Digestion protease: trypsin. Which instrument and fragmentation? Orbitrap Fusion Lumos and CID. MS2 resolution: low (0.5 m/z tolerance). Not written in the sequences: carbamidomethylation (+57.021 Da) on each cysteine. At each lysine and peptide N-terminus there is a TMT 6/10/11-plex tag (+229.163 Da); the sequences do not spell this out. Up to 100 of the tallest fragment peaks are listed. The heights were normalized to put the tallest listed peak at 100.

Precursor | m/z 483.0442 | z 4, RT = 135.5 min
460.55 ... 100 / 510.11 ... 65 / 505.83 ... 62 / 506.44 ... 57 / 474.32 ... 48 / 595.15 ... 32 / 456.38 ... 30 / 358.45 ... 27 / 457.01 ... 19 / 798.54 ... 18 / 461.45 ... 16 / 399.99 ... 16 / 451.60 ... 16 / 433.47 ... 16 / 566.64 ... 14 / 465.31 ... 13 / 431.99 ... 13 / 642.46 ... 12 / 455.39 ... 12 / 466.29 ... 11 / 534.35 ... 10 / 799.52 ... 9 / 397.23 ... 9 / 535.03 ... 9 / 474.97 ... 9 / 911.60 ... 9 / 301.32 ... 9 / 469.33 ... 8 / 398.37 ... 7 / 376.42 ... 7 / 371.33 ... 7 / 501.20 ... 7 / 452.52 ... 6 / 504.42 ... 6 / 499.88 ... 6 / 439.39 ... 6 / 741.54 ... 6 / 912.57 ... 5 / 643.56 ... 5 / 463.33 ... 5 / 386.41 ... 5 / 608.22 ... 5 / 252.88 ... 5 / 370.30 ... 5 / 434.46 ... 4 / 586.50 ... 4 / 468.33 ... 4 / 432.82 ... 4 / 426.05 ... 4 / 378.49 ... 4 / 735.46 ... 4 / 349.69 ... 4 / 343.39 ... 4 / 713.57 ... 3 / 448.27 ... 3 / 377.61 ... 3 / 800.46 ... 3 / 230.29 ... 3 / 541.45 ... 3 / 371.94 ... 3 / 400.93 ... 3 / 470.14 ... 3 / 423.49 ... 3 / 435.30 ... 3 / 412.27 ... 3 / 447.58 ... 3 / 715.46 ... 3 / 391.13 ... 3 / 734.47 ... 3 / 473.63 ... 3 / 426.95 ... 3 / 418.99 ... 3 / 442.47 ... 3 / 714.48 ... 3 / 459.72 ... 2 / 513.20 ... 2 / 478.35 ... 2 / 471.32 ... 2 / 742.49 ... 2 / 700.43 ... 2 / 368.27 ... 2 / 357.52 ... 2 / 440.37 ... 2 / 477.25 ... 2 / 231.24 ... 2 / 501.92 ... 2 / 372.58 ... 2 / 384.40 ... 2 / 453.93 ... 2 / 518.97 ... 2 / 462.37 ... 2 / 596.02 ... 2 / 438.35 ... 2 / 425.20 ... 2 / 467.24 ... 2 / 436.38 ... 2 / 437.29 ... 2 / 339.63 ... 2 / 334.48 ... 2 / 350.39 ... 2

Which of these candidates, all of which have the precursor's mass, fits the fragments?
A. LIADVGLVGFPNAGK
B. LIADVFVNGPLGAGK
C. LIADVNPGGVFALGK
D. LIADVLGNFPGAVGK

LIADVGLVGFPNAGK, labeled A.

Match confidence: high, 99%
Peak assignments: b1 = 343.39, y5^2 or y1-H2O = 358.45, y1 = 376.42, b6^2 = 399.99, y6^2 = 431.99, y2 = 433.47, y2+i = 434.46, b2 or b7^2 = 456.38, y7^2 = 460.55, y3 = 504.42, b8^2 = 505.83, y8^2 = 510.11, b9^2 = 534.35, y9^2 = 566.64, y10^2 = 595.15, b4 = 642.46, b4+i = 643.56, y5 = 715.46, b5 = 741.54, b5+i = 742.49, b6 = 798.54, b6+i = 799.52, b7 = 911.60, b7+i = 912.57